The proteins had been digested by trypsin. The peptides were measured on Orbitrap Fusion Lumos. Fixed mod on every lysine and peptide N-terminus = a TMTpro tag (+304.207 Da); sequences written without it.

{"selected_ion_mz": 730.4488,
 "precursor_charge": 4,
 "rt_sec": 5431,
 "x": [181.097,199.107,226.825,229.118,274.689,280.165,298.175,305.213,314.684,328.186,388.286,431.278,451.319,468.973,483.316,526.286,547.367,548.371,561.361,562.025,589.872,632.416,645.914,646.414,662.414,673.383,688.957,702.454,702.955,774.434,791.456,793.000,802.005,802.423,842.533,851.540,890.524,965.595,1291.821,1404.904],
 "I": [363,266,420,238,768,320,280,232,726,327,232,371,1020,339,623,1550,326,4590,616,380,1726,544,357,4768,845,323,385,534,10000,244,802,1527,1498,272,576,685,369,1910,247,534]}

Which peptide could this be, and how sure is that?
{"LKDGVGLLPTVLDVVENPK": "99%"}

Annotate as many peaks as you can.
181.097 internal-PT-18; 199.107 internal-PT; 229.118 internal-LD; 274.689 y2(2+); 280.165 internal-PTV-18; 298.175 internal-PTV; 305.213 intact tag; 328.186 internal-VLD; 451.319 y1; 483.316 b3(2+); 526.286 internal-PTVLD; 548.371 y2; 561.361 b5(2+); 589.872 b6(2+); 646.414 b7(2+); 662.414 y3; 702.955 b8(2+); 774.434 y4-17; 791.456 y4; 793.000 b10-18(2+); 802.005 b10(2+); 842.533 b11-18(2+); 851.540 b11(2+); 890.524 y5; 965.595 b13(2+); 1291.821 b7; 1404.904 b8

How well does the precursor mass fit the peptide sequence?
The calculated value is m/z 730.4491, and the resulting error is -0.4 ppm.

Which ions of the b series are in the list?
b3, b5, b6, b7, b8, b10, b11 and b13.

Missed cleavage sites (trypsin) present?
1 missed, following K2.

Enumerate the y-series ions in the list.
y1, y2, y3, y4 and y5.